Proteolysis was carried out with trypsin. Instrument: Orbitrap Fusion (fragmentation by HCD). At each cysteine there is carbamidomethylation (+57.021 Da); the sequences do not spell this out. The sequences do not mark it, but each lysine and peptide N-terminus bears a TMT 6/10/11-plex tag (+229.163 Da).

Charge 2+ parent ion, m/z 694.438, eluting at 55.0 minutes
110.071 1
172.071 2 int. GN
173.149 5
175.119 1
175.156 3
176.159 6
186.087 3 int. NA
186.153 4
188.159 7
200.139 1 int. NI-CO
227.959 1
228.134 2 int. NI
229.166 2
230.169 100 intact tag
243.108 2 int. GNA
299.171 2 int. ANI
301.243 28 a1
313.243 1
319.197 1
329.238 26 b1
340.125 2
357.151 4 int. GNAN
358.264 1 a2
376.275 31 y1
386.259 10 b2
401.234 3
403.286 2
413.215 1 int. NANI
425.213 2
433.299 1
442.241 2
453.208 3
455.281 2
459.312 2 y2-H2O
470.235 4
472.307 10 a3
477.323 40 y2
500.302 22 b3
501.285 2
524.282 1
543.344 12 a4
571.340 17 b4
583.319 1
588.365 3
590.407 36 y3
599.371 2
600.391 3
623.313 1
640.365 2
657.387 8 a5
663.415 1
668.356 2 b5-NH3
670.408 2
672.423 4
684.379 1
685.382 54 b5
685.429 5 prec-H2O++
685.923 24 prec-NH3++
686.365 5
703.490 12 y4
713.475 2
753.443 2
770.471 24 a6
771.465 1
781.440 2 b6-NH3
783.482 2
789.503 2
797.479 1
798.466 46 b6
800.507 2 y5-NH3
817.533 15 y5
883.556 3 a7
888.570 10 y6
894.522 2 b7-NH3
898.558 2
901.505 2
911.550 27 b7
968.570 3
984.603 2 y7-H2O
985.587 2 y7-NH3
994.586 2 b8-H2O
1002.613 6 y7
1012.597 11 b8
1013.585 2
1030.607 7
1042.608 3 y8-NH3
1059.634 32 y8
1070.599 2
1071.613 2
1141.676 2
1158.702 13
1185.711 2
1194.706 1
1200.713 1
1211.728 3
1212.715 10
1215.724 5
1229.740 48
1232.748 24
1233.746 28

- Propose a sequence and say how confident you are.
  VGNANIITK
Probability: 0.99

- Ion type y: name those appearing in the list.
  y1, y2, y3, y4, y5, y6, y7 and y8.

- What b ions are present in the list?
  b1, b2, b3, b4, b5, b6, b7 and b8.

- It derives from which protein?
  Apolipophorins (apolpp, Q9V496), residues 177 to 185 (not unique: other genes encoding it, 1).

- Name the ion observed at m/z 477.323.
  The peak at m/z 477.323 is assigned to y2, which represents the last 2 residues (TK), charge 1+.